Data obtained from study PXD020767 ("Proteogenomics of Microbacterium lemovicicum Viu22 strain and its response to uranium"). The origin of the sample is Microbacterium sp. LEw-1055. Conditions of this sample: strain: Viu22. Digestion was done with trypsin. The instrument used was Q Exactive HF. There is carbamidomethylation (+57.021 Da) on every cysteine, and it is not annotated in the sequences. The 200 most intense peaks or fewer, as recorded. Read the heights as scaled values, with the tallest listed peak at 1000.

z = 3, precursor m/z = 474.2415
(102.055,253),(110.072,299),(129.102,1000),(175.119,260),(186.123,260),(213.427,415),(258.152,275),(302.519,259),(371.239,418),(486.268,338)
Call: TRLDSADKPFDR (85%)
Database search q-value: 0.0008
From protein: Thymidylate kinase (tmk, A0AAD3ZZ14)
Residues whose order the peaks leave open: T1-R2, S5-D11
Annotated peaks: b3 = 371.24 | b4 = 486.27 | b2 = 258.15 | y1 = 175.12 | b3++ = 186.12